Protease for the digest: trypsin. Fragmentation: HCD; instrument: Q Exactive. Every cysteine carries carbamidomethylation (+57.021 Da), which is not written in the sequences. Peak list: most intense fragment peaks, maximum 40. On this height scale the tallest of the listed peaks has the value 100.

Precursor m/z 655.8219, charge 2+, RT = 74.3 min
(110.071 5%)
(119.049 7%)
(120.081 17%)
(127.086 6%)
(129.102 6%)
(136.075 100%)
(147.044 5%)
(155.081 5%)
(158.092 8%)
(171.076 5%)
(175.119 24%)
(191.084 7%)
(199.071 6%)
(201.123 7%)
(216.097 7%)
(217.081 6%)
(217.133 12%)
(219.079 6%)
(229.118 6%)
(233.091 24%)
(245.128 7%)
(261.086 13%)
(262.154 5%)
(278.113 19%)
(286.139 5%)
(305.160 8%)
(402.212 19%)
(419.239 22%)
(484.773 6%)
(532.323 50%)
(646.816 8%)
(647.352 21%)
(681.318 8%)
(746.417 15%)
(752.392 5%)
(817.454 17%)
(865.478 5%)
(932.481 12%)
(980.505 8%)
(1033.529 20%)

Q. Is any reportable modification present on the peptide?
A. Modifications to report: none.

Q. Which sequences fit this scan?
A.
1) YNTDAVDLPFR, confident

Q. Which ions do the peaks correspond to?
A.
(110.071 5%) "?"
(119.049 7%) "?"
(120.081 17%) "imm(F)"
(127.086 6%) "?"
(129.102 6%) "?"
(136.075 100%) "imm(Y)"
(147.044 5%) "?"
(155.081 5%) "?"
(158.092 8%) "y1-17"
(171.076 5%) "?"
(175.119 24%) "y1"
(191.084 7%) "?"
(199.071 6%) "int TD-18"
(201.123 7%) "int DL-28"
(216.097 7%) "int NT"
(217.081 6%) "int TD"
(217.133 12%) "int PF-28"
(219.079 6%) "?"
(229.118 6%) "int DL"
(233.091 24%) "?"
(245.128 7%) "int PF"
(261.086 13%) "b2-17"
(262.154 5%) "?"
(278.113 19%) "b2"
(286.139 5%) "int DAV"
(305.160 8%) "y2-17"
(402.212 19%) "y3-17"
(419.239 22%) "y3"
(484.773 6%) "?"
(532.323 50%) "y4"
(646.816 8%) "prec-18^2"
(647.352 21%) "y5"
(681.318 8%) "?"
(746.417 15%) "y6"
(752.392 5%) "?"
(817.454 17%) "y7"
(865.478 5%) "?"
(932.481 12%) "y8"
(980.505 8%) "?"
(1033.529 20%) "y9"

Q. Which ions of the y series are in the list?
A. y1, y3, y4, y5, y6, y7, y8 and y9.